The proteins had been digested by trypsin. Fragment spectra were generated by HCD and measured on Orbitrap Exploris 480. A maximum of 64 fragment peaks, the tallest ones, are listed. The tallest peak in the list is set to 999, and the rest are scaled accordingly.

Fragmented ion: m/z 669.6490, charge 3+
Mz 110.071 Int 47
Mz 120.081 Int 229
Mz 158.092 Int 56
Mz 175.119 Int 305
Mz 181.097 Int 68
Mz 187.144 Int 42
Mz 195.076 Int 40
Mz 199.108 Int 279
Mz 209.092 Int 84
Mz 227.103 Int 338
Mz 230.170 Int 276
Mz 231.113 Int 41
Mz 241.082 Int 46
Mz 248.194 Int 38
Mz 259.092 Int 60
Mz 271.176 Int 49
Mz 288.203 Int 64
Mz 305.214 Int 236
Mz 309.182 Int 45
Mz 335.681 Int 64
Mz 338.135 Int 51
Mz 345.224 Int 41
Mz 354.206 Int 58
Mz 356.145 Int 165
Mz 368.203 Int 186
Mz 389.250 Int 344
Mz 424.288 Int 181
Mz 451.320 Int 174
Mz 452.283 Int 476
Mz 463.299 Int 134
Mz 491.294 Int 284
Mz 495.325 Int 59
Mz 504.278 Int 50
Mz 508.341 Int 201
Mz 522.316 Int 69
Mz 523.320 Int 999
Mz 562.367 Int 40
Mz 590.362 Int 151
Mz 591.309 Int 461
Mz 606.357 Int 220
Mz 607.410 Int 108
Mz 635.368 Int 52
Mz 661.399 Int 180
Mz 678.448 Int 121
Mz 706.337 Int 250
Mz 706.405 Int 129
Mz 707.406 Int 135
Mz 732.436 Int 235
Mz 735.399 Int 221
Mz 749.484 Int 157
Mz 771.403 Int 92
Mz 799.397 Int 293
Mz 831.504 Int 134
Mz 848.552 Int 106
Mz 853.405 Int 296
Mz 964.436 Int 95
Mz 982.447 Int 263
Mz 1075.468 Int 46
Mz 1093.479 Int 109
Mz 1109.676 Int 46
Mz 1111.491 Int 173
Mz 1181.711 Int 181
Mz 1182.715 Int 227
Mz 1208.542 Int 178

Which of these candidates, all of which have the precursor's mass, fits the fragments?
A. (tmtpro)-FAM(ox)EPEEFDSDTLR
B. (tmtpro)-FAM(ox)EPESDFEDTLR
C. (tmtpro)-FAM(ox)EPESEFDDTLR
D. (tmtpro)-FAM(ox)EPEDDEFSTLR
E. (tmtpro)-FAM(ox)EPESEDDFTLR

A, i.e. (tmtpro)-FAM(ox)EPEEFDSDTLR.

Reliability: very strong
Identified fragments: [(523.32, "b2"), (452.28, "b1"), (591.31, "y5"), (389.25, "y3"), (227.10, "int EP"), (175.12, "y1"), (853.41, "y7"), (799.40, "b4"), (199.11, "int EP-CO"), (982.45, "y8"), (706.34, "y6"), (305.21, "whole tag"), (120.08, "immonium F"), (735.40, "b4-CH4SO"), (606.36, "b3-CH4SO"), (424.29, "a1"), (1208.54, "y10"), (1111.49, "y9"), (356.15, "int EPE"), (1093.48, "y9-H2O"), (964.44, "y8-H2O"), (771.40, "a4"), (209.09, "int EP-H2O"), (288.20, "y2"), (259.09, "int EE"), (495.33, "a2"), (158.09, "y1-NH3"), (338.14, "int EPE-H2O"), (504.28, "y4"), (271.18, "y2-NH3"), (241.08, "int EE-H2O")]
Likely co-fragmented peptide: (tmtpro)-WVAAVGK(tmtpro), 2+, precursor 669.92. Ions: y1 451.32, y2 508.34, b2 590.36, y3 607.41, b3 661.40, y4 678.45, b4 732.44, y5 749.48, b5 831.50, y6 848.55